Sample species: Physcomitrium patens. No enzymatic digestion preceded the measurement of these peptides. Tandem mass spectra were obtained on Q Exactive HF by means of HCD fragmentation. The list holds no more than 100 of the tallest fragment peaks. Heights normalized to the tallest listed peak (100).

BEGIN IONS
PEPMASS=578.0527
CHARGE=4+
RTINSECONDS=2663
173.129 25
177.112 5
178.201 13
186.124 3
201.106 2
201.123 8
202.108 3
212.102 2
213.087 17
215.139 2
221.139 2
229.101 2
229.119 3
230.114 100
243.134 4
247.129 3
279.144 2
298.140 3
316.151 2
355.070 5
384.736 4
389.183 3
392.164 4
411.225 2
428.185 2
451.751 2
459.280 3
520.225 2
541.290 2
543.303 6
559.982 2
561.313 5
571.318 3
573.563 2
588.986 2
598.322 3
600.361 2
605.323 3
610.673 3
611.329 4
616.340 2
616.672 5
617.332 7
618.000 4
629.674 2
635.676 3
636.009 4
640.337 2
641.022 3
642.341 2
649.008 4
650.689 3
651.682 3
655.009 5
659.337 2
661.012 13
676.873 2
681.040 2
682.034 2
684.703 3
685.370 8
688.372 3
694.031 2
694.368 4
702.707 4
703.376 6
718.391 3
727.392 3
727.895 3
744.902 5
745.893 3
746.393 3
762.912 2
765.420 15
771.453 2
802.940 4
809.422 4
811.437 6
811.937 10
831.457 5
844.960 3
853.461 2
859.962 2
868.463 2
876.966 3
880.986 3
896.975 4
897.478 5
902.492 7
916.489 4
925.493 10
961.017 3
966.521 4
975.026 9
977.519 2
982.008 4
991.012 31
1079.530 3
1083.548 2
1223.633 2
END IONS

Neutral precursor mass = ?
Neutral mass = 4 × (m/z − 1.00728) = 2308.182 Da.

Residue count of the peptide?
It contains 21 residues.

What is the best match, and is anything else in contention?
MPYQLLRPHSKPGVTSMGVPN - very strong, 99%

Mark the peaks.
* 173.129 = VT-CO internal
* 201.106 = a_2
* 201.123 = VT internal
* 212.102 = y_2-H2O
* 213.087 = y_2-NH3
* 229.101 = b_2
* 230.114 = y_2
* 389.183 = PYQ internal
* 392.164 = b_3
* 451.751 = b_7 2+
* 520.225 = b_4
* 598.322 = b_16 3+
* 661.012 = b_18 3+
* 694.031 = b_19 3+
* 694.368 = y_19 3+
* 718.391 = a_6
* 744.902 = b_13-NH3 2+
* 746.393 = b_6
* 771.453 = PYQLLR internal
* 802.940 = b_14 2+
* 844.960 = b_15-NH3 2+
* 853.461 = b_15 2+
* 896.975 = b_16 2+
* 897.478 = b_16 2+ isotope
* 902.492 = b_7
* 982.008 = b_18-H2O 2+
* 991.012 = b_18 2+
* 1223.633 = b_10

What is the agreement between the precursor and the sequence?
A theoretical m/z of 578.0528 puts the error at -0.1 ppm.